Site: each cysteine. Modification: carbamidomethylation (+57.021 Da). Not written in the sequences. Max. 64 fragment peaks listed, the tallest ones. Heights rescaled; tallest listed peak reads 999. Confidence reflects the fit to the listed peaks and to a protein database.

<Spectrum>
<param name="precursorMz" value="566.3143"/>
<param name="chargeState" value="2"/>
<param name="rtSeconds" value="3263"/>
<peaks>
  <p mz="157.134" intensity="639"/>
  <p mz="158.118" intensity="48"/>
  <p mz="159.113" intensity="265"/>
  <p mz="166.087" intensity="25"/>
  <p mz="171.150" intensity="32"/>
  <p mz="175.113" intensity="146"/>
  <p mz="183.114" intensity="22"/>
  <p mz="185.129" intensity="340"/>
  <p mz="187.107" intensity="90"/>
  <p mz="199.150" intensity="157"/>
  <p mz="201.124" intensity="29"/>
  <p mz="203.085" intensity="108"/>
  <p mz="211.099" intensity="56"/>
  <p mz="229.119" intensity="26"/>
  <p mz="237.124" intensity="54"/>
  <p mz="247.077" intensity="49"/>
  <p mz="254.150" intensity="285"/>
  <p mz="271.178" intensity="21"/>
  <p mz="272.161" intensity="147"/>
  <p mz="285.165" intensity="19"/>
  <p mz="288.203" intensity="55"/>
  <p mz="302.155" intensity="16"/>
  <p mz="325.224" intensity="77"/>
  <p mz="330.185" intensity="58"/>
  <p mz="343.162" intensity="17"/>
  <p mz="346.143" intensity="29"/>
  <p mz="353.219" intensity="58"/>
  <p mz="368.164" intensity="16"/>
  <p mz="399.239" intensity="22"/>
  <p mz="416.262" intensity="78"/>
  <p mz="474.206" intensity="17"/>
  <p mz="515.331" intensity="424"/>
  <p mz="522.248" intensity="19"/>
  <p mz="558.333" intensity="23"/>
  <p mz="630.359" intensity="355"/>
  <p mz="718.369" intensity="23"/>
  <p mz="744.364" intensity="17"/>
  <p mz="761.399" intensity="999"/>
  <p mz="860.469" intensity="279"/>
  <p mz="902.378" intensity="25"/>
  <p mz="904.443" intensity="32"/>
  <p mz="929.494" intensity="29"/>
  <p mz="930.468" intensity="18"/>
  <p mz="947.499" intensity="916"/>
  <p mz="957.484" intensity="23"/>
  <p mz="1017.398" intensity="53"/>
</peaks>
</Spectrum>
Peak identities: 288.203 y(2), 416.262 y(3), 515.331 y(4), 630.359 y(5), 761.399 y(6), 860.469 y(7), 947.499 y(8), 185.129 b(2), 272.161 b(3), 271.178 y(2)-NH3, 399.239 y(3)-NH3, 929.494 y(8)-H2O, 930.468 y(8)-NH3, 254.150 b(3)-H2O, 353.219 b(4)-H2O, 157.134 a(2), 159.113 internal SV-CO, 183.114 internal LS-H2O, 187.107 internal SV, 201.124 internal LS, 247.077 internal MD, 343.162 internal DVQ, 346.143 internal VMD, 474.206 internal MDVQ
Call: ALSVMDVQLR (confidence 99%)
PTMs: none
Elemental formula: C48H86N14O15S
Monoisotopic mass: 1130.6118 Da
Precursor error: +2.0 ppm
Share of listed intensity explained: 83%
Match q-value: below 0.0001

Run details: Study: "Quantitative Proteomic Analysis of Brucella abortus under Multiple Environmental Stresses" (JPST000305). This one is from Brucella abortus. The sample: strain: 104-M; material: cells. Enzymatic digestion was performed using trypsin. Instrument of acquisition: Q Exactive.